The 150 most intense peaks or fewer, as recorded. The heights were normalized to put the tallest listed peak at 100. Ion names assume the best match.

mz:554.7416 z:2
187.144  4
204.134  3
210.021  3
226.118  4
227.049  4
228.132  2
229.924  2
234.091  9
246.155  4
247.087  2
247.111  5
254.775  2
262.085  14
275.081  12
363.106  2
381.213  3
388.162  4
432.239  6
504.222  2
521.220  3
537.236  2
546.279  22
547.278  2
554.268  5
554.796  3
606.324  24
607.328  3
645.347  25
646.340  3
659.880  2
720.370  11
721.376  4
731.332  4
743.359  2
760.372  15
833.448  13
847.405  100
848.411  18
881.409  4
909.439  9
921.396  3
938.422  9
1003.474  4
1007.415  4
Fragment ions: 246.155 is y2 | 432.239 is y3 | 546.279 is y4 | 645.347 is y5 | 760.372 is y6 | 847.405 is y7 | 504.222 is y8^2 | 262.085 is b2 | 234.091 is a2 | 547.278 is y4 isotope | 848.411 is y7 isotope
Peptide call: TC[+57.0215]SN[+0.9840]VNWAR, fairly confident
Mods: carbamidomethylation on C2 and deamidation on N4 | Molecular formula: C45H69N15O16S | Precursor mass error: -7.3 ppm | Explained intensity: 57% | Bonds covered: 7 of 8 | Measured neutral mass: 1107.469 Da

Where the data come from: Sample from Homo sapiens. Proteolysis: trypsin. Precursors were fragmented using HCD.